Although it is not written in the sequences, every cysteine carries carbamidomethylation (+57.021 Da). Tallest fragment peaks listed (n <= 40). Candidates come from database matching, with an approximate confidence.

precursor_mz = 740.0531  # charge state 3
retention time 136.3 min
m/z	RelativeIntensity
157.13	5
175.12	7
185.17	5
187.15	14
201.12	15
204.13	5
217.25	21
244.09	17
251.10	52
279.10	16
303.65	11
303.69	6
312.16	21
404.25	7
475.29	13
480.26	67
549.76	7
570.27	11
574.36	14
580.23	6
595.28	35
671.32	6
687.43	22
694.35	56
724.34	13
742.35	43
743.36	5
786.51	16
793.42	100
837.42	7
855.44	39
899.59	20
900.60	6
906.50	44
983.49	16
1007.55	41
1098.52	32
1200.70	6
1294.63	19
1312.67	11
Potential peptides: {"FGHLDTALQDLTIVVDGFTR": "high"}
Chemical formula: C100H156N26O31; Calculated mass: 2217.1430 Da; Matched intensity: 67%; Backbone bonds with an ion: 13 of 19; From protein: ATP-dependent helicase/deoxyribonuclease subunit B (rexB, A0AAX1K2X4); Protein positions: 178-197; Precursor neutral mass: 2217.137 Da; Order not shown by the fragments: F1-D5, G17-T19
What each peak is: {"y1": 175.12, "int. QD": 244.09, "y4": 480.26, "b10++": 549.76, "b5": 570.27, "y5": 595.28, "b6": 671.32, "y6": 694.35, "b7-H2O": 724.34, "b7": 742.35, "y7": 793.42, "b8-H2O": 837.42, "b8": 855.44, "y8": 906.50, "b9": 983.49, "y9": 1007.55, "b10": 1098.52, "b12-H2O": 1294.63, "b12": 1312.67}
Probable second peptide in the scan: DYSDVLVLVASIGK (2+, m/z 739.91): y2 204.13, b2 279.10, y4 404.25, y5 475.29, y6 574.36, y8 786.51, y9 899.59

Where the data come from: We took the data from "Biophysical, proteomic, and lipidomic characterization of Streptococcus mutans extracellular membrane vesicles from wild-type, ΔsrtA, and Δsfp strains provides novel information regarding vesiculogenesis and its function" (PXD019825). Species sampled: Streptococcus mutans serotype C. Sample conditions: material: cytoplasmic membrane; medium: Terleckyj defined medium; genotype: wild type. Enzymatic digestion was performed using trypsin. Acquisition was done on Q Exactive HF.